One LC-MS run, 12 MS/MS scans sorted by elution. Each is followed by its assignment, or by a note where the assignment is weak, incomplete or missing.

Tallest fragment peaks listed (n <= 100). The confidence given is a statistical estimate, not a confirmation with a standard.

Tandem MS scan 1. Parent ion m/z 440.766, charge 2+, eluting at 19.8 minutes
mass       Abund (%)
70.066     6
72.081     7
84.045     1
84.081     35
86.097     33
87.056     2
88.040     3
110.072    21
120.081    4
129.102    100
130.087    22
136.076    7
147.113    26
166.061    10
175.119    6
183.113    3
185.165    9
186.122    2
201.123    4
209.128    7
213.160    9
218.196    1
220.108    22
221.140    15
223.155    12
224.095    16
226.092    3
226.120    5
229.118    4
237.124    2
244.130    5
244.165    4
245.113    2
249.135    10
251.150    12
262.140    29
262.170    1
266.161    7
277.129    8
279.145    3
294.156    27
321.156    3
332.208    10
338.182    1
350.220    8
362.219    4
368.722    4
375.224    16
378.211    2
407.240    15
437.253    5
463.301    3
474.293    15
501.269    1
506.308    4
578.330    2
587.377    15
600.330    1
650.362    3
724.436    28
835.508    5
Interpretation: (cam)-VHIVIDK
Match probability: 90%
Modifications: carbamidomethylation on the N-terminus; Elemental formula: C40H69N11O11; Calculated mass: 879.5178 Da; Bonds covered: 6 of 6; Protein match: Titin (Ttn, A2ASS6)
Peak identities: 147.11 (y1), 262.14 (y2), 375.22 (y3), 474.29 (y4), 587.38 (y5), 724.44 (y6), 294.16 (b2), 407.24 (b3), 506.31 (b4), 130.09 (y1-NH3), 244.13 (y2-H2O), 245.11 (y2-NH3), 129.10 (a1), 266.16 (a2), 185.17 (IV-CO internal), 201.12 (ID-CO internal), 213.16 (IV internal), 223.16 (HI-CO internal), 229.12 (ID internal), 251.15 (HI internal), 350.22 (HIV internal), 463.30 (HIVI internal), 72.08 (imm V), 84.08 (imm K-NH3), 86.10 (imm L/I), 88.04 (imm D), 110.07 (imm H)

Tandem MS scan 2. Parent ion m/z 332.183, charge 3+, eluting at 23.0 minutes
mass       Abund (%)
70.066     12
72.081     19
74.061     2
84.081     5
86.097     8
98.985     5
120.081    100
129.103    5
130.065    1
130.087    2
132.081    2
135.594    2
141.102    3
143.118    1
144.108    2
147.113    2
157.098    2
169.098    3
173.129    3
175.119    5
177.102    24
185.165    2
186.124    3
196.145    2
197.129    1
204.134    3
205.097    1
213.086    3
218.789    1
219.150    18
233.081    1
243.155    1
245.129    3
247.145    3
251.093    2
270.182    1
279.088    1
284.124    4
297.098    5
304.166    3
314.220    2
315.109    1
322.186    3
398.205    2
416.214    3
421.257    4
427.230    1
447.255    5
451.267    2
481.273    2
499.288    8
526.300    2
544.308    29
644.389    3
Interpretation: FVGFPDK(cam)K
Match probability: 40%
Could also be: FVGFPD(cam)KK (confidence 10%)
Peak identities, assuming the first: 147.11 (y1), 74.06 (y1^2), 447.26 (y3), 544.31 (y4), 247.15 (b2), 304.17 (b3), 129.10 (y1-H2O), 130.09 (y1-NH3), 314.22 (y2-H2O), 526.30 (y4-H2O), 219.15 (a2), 157.10 (VG internal), 177.10 (GF-CO internal), 205.10 (GF internal), 213.09 (PD internal), 245.13 (FP internal), 398.21 (PDK(cam) internal), 70.07 (imm P), 72.08 (imm V), 84.08 (imm K-NH3), 120.08 (imm F)

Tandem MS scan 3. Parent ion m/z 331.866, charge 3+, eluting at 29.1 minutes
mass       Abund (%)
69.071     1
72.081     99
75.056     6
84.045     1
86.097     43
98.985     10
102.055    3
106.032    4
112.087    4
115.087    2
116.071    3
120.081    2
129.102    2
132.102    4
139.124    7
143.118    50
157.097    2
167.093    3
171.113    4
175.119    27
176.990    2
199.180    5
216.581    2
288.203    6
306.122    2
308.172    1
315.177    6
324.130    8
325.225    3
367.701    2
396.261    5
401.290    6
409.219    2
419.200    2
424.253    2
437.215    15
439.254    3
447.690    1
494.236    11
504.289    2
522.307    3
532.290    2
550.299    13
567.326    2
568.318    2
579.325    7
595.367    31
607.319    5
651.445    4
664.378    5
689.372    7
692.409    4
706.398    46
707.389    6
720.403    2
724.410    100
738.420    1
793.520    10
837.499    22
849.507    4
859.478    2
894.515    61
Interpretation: VGIEH(cam)LLR
Match probability: 75%
Peak identities: 175.12 (y1), 288.20 (y2), 401.29 (y3), 595.37 (y4), 724.41 (y5), 837.50 (y6), 894.52 (y7), 157.10 (b2), 707.39 (y5-NH3), 129.10 (a2), 143.12 (GI-CO internal), 171.11 (GI internal), 306.12 (EH(cam)-H2O internal), 308.17 (H(cam)L internal), 324.13 (EH(cam) internal), 437.22 (IEH(cam) internal), 494.24 (GIEH(cam) internal), 550.30 (IEH(cam)L internal), 72.08 (imm V), 84.05 (imm E-H2O), 86.10 (imm L/I), 102.06 (imm E), 112.09 (imm R-NH3)

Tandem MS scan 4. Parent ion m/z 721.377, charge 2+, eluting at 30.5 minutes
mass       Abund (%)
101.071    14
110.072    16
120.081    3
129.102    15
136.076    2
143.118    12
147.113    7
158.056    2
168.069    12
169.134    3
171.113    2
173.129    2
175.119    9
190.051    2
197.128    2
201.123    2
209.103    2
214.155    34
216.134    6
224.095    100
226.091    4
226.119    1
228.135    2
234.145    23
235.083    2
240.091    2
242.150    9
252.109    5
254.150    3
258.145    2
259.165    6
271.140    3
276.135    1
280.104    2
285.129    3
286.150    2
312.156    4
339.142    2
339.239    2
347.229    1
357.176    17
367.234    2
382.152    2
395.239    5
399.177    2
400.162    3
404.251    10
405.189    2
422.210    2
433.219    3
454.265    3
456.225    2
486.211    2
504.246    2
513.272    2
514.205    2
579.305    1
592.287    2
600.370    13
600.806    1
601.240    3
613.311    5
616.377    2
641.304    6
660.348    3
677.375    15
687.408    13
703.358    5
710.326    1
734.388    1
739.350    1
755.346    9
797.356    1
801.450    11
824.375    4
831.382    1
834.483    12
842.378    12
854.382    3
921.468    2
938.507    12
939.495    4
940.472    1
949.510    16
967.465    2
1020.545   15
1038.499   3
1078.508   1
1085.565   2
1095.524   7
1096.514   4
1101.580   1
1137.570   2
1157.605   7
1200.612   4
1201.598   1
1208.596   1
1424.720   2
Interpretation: (cam)-ALDFHNSPVGISK
Match probability: 70%
Peak identities: 147.11 (y1), 234.15 (y2), 347.23 (y3), 404.25 (y4), 600.37 (y6), 687.41 (y7), 801.45 (y8), 938.51 (y9), 1085.57 (y10), 1200.61 (y11), 600.81 (y11^2), 242.15 (b2), 357.18 (b3), 504.25 (b4), 641.30 (b5), 755.35 (b6), 842.38 (b7), 1038.50 (b9), 1095.52 (b10), 1208.60 (b11), 129.10 (y1-H2O), 216.13 (y2-H2O), 592.29 (y11-NH3^2), 824.38 (b7-H2O), 101.07 (a1), 214.16 (a2), 613.31 (a5), 143.12 (GI-CO internal), 169.13 (PV-CO internal), 171.11 (GI internal), 173.13 (IS-CO internal), 197.13 (PV internal), 201.12 (IS internal), 252.11 (HN internal), 254.15 (PVG internal), 258.15 (GIS internal), 339.14 (HNS internal), 367.23 (PVGI internal), 399.18 (FHN internal), 400.16 (DFH internal), 454.27 (PVGIS internal), 486.21 (FHNS internal), 514.21 (DFHN internal), 110.07 (imm H), 120.08 (imm F)

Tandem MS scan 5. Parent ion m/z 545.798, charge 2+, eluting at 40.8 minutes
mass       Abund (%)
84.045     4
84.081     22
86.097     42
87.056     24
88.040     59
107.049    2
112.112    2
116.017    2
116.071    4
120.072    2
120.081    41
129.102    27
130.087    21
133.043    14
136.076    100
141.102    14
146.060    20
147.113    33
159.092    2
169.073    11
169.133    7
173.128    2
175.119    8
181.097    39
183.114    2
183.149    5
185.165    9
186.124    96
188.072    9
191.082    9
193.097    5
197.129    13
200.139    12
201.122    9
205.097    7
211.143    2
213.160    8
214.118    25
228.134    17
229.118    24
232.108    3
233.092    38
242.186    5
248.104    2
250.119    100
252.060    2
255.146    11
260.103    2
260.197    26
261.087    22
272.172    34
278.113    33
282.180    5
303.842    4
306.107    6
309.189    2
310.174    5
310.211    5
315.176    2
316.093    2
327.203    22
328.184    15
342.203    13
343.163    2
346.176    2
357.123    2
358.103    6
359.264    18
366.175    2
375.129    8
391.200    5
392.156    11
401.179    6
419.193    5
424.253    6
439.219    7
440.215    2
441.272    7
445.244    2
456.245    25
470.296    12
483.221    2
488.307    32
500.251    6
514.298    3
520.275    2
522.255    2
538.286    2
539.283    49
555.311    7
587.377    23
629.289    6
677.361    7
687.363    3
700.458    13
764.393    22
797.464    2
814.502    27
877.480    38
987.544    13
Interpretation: (cam)-GVLSYLEPR
Match probability: 60%
Peak identities: 175.12 (y1), 272.17 (y2), 514.30 (y4), 677.36 (y5), 764.39 (y6), 877.48 (y7), 214.12 (b2), 327.20 (b3), 255.15 (y2-NH3), 309.19 (b3-H2O), 87.06 (a1), 186.12 (a2), 84.05 (imm E-H2O), 86.10 (imm L/I), 136.08 (imm Y)

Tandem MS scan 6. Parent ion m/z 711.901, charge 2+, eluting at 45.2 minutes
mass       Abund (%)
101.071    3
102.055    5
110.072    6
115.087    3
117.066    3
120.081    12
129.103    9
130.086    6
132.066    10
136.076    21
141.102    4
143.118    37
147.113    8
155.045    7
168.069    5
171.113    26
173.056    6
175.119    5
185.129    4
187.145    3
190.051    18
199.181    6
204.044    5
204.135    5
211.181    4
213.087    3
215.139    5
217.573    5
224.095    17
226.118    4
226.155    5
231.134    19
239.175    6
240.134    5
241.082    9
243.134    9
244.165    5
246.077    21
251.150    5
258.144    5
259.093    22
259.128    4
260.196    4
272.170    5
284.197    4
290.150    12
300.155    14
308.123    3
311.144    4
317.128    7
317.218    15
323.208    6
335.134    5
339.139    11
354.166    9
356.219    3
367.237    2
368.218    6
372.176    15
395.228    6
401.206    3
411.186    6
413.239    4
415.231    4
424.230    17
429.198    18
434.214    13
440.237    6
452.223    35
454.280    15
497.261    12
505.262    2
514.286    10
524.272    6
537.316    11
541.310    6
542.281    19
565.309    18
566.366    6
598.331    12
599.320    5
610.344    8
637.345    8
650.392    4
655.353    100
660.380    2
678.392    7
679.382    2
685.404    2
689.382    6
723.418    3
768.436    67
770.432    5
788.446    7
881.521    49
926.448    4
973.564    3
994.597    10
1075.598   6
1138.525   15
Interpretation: GLEELLIGGSH(cam)LK
Match probability: 70%
Peak identities: 147.11 (y1), 260.20 (y2), 454.28 (y3), 541.31 (y4), 598.33 (y5), 655.35 (y6), 881.52 (y8), 994.60 (y9), 171.11 (b2), 300.16 (b3), 429.20 (b4), 542.28 (b5), 129.10 (y1-H2O), 130.09 (y1-NH3), 411.19 (b4-H2O), 524.27 (b5-H2O), 143.12 (a2), 401.21 (a4), 514.29 (a5), 215.14 (LE-CO internal), 241.08 (EE-H2O internal), 243.13 (LE internal), 259.09 (EE internal), 284.20 (LIG internal), 339.14 (GSH(cam) internal), 354.17 (LEE-H2O internal), 356.22 (ELL internal), 372.18 (LEE internal), 452.22 (GSH(cam)L internal), 102.06 (imm E), 110.07 (imm H)

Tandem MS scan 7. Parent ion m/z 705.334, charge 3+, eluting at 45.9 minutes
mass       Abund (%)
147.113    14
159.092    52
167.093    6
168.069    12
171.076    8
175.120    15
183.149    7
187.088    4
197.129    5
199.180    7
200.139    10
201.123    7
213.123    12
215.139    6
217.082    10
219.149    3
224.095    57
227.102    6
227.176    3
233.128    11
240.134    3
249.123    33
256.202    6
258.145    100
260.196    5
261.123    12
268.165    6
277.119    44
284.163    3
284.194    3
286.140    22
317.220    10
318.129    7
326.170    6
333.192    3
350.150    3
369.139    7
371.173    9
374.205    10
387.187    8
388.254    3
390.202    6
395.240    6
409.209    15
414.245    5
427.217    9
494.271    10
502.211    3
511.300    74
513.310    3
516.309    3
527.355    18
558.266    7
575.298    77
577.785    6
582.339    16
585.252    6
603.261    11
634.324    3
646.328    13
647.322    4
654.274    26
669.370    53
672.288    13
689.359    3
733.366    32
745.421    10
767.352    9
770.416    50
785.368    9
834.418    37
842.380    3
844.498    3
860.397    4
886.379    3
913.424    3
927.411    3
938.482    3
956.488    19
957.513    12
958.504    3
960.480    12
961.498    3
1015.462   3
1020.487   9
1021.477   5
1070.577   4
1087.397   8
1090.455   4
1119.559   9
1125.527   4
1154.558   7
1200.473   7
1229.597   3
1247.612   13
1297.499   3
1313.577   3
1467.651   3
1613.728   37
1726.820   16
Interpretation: (cam)-DITDTSIGAYWTSAP(ox)GMVR
Match probability: 40%
Could also be: (cam)-DITDTSIGAYWTSAPGM(ox)VR (confidence 30%)
Peak identities, assuming the first: 175.12 (y1), 575.30 (y5), 646.33 (y6), 733.37 (y7), 834.42 (y8), 1020.49 (y9), 286.14 (b2), 387.19 (b3), 502.21 (b4), 603.26 (b5), 860.40 (b8), 558.27 (y5-NH3), 585.25 (b5-H2O), 672.29 (b6-H2O), 785.37 (b7-H2O), 842.38 (b8-H2O), 913.42 (b9-H2O), 258.15 (a2), 318.13 (TDT internal), 159.09 (imm W)

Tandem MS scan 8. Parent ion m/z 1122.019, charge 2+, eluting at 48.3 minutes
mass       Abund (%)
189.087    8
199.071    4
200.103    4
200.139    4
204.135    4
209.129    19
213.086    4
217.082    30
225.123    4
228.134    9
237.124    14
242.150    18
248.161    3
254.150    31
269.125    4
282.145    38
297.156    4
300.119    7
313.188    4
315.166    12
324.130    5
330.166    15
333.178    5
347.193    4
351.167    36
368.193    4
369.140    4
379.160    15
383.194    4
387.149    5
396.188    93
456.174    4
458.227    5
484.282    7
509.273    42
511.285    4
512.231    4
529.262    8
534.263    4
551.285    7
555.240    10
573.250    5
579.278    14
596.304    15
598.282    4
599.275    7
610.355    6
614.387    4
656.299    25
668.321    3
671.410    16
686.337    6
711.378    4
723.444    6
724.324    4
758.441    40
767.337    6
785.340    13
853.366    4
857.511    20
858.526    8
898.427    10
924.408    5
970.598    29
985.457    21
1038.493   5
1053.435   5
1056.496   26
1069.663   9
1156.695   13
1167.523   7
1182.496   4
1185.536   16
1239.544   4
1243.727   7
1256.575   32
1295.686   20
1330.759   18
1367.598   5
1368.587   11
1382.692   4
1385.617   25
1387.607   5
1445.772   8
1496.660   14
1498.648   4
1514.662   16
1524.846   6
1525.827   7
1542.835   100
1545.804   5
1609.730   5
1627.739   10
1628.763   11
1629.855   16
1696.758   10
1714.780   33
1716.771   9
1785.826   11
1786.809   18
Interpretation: SELQASLEEAEASLEH(cam)EEGK
Match probability: 65%
Could also be: SELQASLEEAEASLEHE(cam)EGK (confidence 5%)
Peak identities, assuming the first: 204.14 (y2), 333.18 (y3), 656.30 (y5), 785.34 (y6), 898.43 (y7), 985.46 (y8), 1056.50 (y9), 1185.54 (y10), 1256.58 (y11), 1385.62 (y12), 1514.66 (y13), 1627.74 (y14), 1714.78 (y15), 1785.83 (y16), 217.08 (b2), 330.17 (b3), 458.23 (b4), 529.26 (b5), 315.17 (y3-H2O), 767.34 (y6-H2O), 1038.49 (y9-H2O), 1167.52 (y10-H2O), 1239.54 (y11-NH3), 1367.60 (y12-H2O), 1368.59 (y12-NH3), 1496.66 (y13-H2O), 1609.73 (y14-H2O), 1696.76 (y15-H2O), 199.07 (b2-H2O), 512.23 (b5-NH3), 598.28 (b6-H2O), 189.09 (a2), 313.19 (LQA internal)

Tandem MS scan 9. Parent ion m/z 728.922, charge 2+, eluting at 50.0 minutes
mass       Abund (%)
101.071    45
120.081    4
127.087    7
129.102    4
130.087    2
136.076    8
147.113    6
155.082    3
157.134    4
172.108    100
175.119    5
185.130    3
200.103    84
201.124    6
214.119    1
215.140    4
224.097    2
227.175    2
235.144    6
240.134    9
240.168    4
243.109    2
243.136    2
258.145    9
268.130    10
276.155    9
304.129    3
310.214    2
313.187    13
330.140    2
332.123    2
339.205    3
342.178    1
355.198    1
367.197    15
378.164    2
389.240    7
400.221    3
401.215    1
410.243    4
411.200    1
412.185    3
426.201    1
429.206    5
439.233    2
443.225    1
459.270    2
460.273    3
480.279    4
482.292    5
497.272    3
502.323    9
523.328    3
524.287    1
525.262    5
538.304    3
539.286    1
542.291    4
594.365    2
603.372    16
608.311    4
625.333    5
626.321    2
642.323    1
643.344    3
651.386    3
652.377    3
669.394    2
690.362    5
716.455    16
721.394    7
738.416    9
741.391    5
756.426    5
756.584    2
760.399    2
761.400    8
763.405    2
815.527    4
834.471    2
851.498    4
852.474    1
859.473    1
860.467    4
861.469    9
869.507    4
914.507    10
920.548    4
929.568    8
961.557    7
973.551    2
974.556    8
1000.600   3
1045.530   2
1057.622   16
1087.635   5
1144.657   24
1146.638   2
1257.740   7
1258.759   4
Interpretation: (cam)-AALSGANVLTLIEK
Match probability: 70%
Peak identities: 147.11 (y1), 276.16 (y2), 389.24 (y3), 502.32 (y4), 603.37 (y5), 716.46 (y6), 815.53 (y7), 929.57 (y8), 1000.60 (y9), 1057.62 (y10), 1144.66 (y11), 1257.74 (y12), 200.10 (b2), 313.19 (b3), 400.22 (b4), 642.32 (b7), 741.39 (b8), 129.10 (y1-H2O), 130.09 (y1-NH3), 258.15 (y2-H2O), 439.23 (b5-H2O), 101.07 (a1), 172.11 (a2), 157.13 (AL-CO internal), 185.13 (AL internal), 201.12 (LS internal), 214.12 (NV internal), 215.14 (LT internal), 227.18 (LI internal), 243.11 (GAN internal), 243.14 (IE internal), 330.14 (SGAN internal), 342.18 (GANV internal)

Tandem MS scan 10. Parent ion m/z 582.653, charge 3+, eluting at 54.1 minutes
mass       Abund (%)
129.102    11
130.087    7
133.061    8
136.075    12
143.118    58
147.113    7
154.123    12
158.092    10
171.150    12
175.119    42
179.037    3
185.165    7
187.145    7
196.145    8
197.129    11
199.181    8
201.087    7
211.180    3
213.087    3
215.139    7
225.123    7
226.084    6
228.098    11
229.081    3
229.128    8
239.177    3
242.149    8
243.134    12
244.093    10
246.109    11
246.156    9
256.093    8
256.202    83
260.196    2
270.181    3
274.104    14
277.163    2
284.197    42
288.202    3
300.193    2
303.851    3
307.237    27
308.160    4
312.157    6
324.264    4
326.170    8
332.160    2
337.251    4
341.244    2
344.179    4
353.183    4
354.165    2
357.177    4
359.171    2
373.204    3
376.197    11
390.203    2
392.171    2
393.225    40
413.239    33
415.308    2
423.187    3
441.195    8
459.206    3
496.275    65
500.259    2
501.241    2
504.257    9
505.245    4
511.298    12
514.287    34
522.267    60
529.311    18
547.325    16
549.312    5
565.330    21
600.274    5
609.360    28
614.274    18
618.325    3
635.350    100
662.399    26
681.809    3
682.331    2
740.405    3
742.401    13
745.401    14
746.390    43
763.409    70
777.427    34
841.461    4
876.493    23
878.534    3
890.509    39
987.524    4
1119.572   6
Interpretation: (cam)-LLETIDQLQLEFAR
Match probability: 75%
Peak identities: 175.12 (y1), 246.16 (y2), 393.23 (y3), 522.27 (y4), 635.35 (y5), 763.41 (y6), 876.49 (y7), 1119.57 (y9), 284.20 (b2), 413.24 (b3), 514.29 (b4), 742.40 (b6), 158.09 (y1-NH3), 229.13 (y2-NH3), 376.20 (y3-NH3), 504.26 (y4-H2O), 505.25 (y4-NH3), 618.33 (y5-NH3), 745.40 (y6-H2O), 746.39 (y6-NH3), 373.20 (y6-H2O^2), 987.52 (y8-NH3), 496.28 (b4-H2O), 609.36 (b5-H2O), 143.12 (a1), 256.20 (a2), 187.15 (TI-CO internal), 197.13 (TI-H2O internal), 215.14 (TI internal), 225.12 (LE-H2O internal), 242.15 (QL internal), 243.13 (LE internal), 244.09 (DQ internal), 326.17 (LET-H2O internal), 344.18 (LET internal), 357.18 (IDQ internal), 390.20 (LEF internal), 459.21 (ETID internal)

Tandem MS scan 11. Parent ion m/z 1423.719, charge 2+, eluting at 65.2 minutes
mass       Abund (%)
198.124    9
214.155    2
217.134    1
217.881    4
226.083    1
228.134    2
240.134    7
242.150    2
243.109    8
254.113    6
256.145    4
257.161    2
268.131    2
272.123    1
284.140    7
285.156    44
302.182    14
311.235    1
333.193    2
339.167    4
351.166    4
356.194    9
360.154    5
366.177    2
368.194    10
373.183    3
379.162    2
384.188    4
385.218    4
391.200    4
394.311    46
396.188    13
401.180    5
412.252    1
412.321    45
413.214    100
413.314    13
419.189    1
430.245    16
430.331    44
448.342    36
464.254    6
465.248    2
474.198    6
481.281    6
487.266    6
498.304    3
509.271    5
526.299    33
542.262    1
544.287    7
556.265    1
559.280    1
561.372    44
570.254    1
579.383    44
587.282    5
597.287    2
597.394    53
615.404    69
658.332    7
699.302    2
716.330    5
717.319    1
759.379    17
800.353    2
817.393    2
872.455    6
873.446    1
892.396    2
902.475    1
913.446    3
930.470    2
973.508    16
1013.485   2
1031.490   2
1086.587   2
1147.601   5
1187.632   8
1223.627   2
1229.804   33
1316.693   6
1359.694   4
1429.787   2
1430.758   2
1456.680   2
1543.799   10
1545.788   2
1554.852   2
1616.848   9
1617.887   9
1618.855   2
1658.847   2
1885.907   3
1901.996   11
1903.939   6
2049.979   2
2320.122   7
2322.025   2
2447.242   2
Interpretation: (cam)-LNQLPSSFPFDNLETLTLTNNPWK
Match probability: 70%
Peak identities: 333.19 (y2), 430.25 (y3), 544.29 (y4), 658.33 (y5), 759.38 (y6), 872.46 (y7), 973.51 (y8), 1086.59 (y9), 1187.63 (y10), 1316.69 (y11), 1543.80 (y13), 1658.85 (y14), 285.16 (b2), 413.21 (b3), 526.30 (b4), 268.13 (b2-NH3), 396.19 (b3-NH3), 509.27 (b4-NH3), 257.16 (a2), 385.22 (a3), 498.30 (a4), 254.11 (PSS-H2O internal), 272.12 (PSS internal), 356.19 (NQL internal), 360.15 (PFD internal), 419.19 (PSSF internal), 474.20 (PFDN internal), 587.28 (PFDNL internal), 716.33 (PFDNLE internal)

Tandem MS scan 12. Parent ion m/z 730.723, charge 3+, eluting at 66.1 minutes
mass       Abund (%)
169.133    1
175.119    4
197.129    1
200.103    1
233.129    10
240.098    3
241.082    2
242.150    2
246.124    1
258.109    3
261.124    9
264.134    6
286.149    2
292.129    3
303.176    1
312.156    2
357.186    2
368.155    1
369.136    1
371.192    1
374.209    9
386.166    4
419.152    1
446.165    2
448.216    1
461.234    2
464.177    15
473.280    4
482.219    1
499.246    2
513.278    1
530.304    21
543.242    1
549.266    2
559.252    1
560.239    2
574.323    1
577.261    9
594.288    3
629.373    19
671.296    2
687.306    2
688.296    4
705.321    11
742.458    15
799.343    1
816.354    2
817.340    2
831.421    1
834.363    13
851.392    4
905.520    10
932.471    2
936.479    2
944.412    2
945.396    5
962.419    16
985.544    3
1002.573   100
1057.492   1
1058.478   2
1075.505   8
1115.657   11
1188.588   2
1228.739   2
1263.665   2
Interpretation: (cam)-SFGDLQEQILPYLVGVAQR
Match probability: 65%
Peak identities: 175.12 (y1), 303.18 (y2), 473.28 (y4), 530.30 (y5), 629.37 (y6), 742.46 (y7), 905.52 (y8), 1002.57 (y9), 1115.66 (y10), 1228.74 (y11), 292.13 (b2), 464.18 (b4), 577.26 (b5), 705.32 (b6), 834.36 (b7), 962.42 (b8), 1075.51 (b9), 1188.59 (b10), 286.15 (y2-NH3), 357.19 (y3-NH3), 513.28 (y5-NH3), 985.54 (y9-NH3), 446.17 (b4-H2O), 559.25 (b5-H2O), 687.31 (b6-H2O), 688.30 (b6-NH3), 816.35 (b7-H2O), 817.34 (b7-NH3), 944.41 (b8-H2O), 945.40 (b8-NH3), 1057.49 (b9-H2O), 1058.48 (b9-NH3), 264.13 (a2), 549.27 (a5), 200.10 (AQ internal), 233.13 (PY-CO internal), 240.10 (QE-H2O internal), 242.15 (LQ internal), 258.11 (QE internal), 261.12 (PY internal), 368.16 (QEQ-H2O internal), 371.19 (LQE internal), 374.21 (LPY internal), 386.17 (QEQ internal)

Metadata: The origin of the sample is Mus musculus. The peptides come from proteins digested with trypsin. Measurements were performed with Q Exactive HF as the instrument.